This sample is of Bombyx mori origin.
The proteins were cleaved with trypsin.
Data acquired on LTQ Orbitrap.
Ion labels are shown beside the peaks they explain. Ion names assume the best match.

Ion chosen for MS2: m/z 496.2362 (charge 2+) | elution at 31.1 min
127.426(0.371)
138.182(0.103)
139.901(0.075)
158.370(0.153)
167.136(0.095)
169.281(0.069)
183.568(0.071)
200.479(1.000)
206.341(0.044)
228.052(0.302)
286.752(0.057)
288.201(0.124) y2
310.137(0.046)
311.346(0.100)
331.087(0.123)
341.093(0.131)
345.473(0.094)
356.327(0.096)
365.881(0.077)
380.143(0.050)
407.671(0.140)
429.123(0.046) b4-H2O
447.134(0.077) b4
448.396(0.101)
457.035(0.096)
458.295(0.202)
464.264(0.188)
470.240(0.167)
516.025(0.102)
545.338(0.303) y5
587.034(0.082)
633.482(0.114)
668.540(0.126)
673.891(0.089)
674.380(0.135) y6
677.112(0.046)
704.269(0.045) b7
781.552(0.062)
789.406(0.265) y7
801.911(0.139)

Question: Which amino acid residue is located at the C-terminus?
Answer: Arginine, symbol R.

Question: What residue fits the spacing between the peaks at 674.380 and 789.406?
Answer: It works out to 115.026, which fits aspartate (D) (residue mass 115.027).

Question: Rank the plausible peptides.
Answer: SDDQ[Deamidated]SGIIR 99%

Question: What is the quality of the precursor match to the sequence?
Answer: The calculated m/z comes out at 496.2382, for an error of -4.0 ppm.

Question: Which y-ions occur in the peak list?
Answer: y2, y5, y6 and y7.

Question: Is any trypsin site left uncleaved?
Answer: Count: 0.

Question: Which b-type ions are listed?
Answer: b4 and b7.